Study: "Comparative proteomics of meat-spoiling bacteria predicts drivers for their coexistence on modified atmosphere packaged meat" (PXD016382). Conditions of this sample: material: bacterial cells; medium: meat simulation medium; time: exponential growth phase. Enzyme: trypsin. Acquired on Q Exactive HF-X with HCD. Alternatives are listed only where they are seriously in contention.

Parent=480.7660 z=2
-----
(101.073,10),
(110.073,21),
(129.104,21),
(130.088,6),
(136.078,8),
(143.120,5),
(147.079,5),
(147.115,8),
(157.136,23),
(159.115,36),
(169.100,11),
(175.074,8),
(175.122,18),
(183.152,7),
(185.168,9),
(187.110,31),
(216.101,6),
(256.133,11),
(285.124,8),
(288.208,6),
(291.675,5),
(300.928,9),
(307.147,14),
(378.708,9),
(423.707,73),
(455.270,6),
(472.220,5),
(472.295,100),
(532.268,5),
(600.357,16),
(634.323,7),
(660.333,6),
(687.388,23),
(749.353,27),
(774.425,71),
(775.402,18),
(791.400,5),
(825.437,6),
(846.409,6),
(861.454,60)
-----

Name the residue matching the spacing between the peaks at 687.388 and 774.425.
The separation is 87.037, consistent with serine (S) at residue mass 87.032.

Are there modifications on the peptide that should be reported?
Modifications to report: none.

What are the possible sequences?
#1 VSSSQPSLR - confident

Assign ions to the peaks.
y1 = 175.122, y2 = 288.208, y4 = 472.295, y5 = 600.357, y6 = 687.388, y7 = 774.425, y8 = 861.454, b2 = 187.110, y4-NH3 = 455.270, y5-H2O(2+) = 291.675, y7-H2O(2+) = 378.708, b2-H2O = 169.100, b3-H2O = 256.133, a2 = 159.115, int SS-CO = 147.079, int SS = 175.074, int SQ = 216.101, immonium Q = 101.073

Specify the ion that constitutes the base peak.
At m/z 472.295 the ion is y4, which denotes the last 4 residues (PSLR), charge 1+.

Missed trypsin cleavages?
Zero missed sites.

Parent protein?
Fatty acid-binding protein DegV (BTBSAS_20165, A0A1D2LSL7, Brochothrix thermosphacta), residues 372 to 380.

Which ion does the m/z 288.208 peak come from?
The m/z 288.208 peak is y2, meaning the last 2 residues (LR), charge 1+.